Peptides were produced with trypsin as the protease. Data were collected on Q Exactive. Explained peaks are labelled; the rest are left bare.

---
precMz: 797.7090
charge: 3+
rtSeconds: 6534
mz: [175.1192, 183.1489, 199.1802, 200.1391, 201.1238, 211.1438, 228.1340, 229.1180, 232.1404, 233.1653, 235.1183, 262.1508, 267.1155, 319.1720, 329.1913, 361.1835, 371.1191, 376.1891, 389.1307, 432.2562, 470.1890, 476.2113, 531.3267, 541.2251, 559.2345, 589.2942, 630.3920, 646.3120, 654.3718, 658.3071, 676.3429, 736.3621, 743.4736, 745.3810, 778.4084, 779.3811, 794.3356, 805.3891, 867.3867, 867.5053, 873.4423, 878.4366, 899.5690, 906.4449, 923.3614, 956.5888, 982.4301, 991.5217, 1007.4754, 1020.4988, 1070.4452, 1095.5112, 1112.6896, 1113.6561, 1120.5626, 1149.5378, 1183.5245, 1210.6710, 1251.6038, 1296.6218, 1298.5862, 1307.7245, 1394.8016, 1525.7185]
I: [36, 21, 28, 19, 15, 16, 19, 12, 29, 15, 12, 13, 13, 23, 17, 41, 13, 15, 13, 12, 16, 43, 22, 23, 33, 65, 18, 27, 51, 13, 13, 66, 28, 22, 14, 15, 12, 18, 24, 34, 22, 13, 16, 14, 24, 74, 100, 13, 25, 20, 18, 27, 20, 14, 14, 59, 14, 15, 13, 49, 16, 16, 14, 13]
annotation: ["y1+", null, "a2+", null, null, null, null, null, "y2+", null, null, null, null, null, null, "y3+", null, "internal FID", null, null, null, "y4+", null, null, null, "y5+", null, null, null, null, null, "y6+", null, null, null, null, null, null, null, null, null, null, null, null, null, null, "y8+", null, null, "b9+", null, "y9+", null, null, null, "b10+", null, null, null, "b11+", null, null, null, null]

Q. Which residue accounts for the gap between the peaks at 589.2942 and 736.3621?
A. Between the peaks lies a gap of 147.0679, matching phenylalanine (F), for which the residue mass is 147.0684.

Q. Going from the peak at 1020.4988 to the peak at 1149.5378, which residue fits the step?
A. The step is 129.0390; glutamate (E) has residue mass 129.0426 and matches it.

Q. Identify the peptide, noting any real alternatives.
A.
1. LLPHLSEDDEFIDMFLDEGR	0.99
Likely co-fragmented peptide: DGDTVAVPLEGPQGVGGVLVVLGSR, charge 3, m/z 797.77; its peaks: y2+ 262.1508, y3+ 319.1720, b4+ 389.1307, y4+ 432.2562, y5+ 531.3267, b6+ 559.2345, y6+ 630.3920, b7+ 658.3071, y7+ 743.4736, y9+ 899.5690, y10+ 956.5888